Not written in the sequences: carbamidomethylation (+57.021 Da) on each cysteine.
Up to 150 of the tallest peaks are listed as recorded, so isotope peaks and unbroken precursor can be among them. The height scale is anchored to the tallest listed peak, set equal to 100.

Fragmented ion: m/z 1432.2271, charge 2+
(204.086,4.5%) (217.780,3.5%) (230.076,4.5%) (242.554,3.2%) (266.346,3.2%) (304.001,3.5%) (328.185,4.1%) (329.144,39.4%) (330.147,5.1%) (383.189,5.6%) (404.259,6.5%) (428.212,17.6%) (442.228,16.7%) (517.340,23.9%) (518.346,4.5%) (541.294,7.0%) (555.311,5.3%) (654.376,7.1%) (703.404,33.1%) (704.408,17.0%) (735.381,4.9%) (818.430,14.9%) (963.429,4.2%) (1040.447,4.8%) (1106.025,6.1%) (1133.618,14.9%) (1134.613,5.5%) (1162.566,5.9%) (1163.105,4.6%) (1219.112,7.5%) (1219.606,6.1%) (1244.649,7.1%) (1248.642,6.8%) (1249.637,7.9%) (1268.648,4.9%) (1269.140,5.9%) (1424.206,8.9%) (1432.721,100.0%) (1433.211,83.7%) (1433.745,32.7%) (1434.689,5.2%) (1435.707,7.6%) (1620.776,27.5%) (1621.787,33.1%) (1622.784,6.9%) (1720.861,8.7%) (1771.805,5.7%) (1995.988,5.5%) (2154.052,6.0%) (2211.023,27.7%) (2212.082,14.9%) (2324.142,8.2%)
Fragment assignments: y3 404.259; y4 517.340; y6 703.404; y7 818.430; y10 1133.618; y11 1248.642; y14 1620.776; b3 329.144; b4 428.212; b5 541.294; b6 654.376; int. ND 230.076; int. DVI 328.185; int. NDVI 442.228; b3 isotope 330.147; y4 isotope 518.346; y6 isotope 704.408; y10 isotope 1134.613; y11 isotope 1249.637; y14 isotope 1621.787; y14 2nd isotope 1622.784
ID: VNDVILGGTFQVGEWDTTLDADITKR, 90%
Molecular formula: C126H199N33O43
Calculated mass: 2862.4400 Da
Protein match: FAD dependent oxidoreductase domain-containing protein (TRIADDRAFT_64116, B3S2T6)
Protein positions: 259-284

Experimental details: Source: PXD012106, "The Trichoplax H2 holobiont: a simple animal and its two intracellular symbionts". Organism of origin: Trichoplax sp. H2. FASP digestion of pooled Trichoplax (10 or 30 animals), 0.8-3 ug peptide, nanoLC 75 cm C18 column with 460 min gradient, Q Exactive Plus. Sample details: material: whole animals. The peptides come from proteins digested with trypsin. Peptide fragmentation: HCD.